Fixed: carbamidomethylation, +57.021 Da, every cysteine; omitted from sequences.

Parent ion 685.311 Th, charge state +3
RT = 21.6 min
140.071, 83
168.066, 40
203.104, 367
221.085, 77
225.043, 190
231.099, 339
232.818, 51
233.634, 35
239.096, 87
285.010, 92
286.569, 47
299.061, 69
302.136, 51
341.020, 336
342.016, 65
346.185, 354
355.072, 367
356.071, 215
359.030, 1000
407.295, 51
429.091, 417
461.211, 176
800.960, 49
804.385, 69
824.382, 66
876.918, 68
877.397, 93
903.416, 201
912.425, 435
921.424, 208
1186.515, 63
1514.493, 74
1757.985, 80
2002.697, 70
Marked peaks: 346.19: y3, 461.21: y4, 921.42: y8, 912.43: y17++, 231.10: b2, 302.14: b3, 903.42: y8-H2O, 824.38: y15-H2O++, 203.10: a2
ID: TEASGSESRVEPPHEN(deam)GNR [90%]
PTMs: deamidation on N16
Intensity explained: 37%
Protein: Serine/threonine-protein phosphatase 6 regulatory subunit 2 (PPP6R2, O75170)
Protein's organism: Homo sapiens
Neutral mass: 2052.911 Da
Order not shown by the fragments: T1-E2, S4-E11, P12-E15, G17-R19

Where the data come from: Species of origin: Homo sapiens. Cleavage enzyme: trypsin. Fragmentation by HCD.